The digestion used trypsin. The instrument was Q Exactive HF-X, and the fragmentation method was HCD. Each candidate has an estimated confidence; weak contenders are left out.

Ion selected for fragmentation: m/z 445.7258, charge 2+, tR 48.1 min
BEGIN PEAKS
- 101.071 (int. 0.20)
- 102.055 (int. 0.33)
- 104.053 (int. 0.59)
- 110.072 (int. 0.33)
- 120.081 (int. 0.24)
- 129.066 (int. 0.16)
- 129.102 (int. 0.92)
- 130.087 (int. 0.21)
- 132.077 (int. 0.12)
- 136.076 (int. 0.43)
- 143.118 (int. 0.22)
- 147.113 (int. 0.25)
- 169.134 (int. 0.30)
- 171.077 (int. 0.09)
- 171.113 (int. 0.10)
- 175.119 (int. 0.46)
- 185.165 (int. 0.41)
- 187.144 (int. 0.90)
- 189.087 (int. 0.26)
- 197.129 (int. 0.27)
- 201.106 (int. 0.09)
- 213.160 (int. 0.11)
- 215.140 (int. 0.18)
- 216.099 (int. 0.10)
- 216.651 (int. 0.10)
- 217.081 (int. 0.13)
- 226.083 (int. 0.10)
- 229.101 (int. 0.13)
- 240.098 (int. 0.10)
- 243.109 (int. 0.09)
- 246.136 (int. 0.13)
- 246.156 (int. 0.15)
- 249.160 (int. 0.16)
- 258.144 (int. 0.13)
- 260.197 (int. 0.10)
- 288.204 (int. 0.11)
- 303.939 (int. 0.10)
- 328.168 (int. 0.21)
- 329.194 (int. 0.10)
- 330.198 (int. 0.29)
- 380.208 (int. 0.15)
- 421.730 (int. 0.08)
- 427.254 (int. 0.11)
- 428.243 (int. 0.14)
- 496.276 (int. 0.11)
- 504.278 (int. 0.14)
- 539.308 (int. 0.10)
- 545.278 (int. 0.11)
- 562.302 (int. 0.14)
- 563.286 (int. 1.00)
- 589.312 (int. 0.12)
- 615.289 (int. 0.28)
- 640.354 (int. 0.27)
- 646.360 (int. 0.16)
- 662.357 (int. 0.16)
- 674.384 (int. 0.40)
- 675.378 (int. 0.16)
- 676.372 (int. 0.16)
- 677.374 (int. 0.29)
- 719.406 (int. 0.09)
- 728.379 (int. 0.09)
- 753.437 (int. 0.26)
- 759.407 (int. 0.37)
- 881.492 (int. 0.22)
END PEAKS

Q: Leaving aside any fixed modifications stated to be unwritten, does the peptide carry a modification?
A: No, none.

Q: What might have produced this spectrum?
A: {"MPVPMTSK": "near certain"}

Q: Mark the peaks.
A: y1 +K = 147.11, y5 = 563.29, y6 +V = 662.36, y7 +P = 759.41, y7++ = 380.21, b2 +MP = 229.10, b3 +V = 328.17, y1-H2O = 129.10, y1-NH3 = 130.09, y5-H2O = 545.28, a2 = 201.11, imm. M = 104.05
Apparently also in the isolation window: VLNQQLTNHIR/3 at m/z 445.92, with y1 = 175.12, b2 = 213.16, y2 = 288.20, y4 = 539.31, y5 = 640.35, y6 = 753.44, y7 = 881.49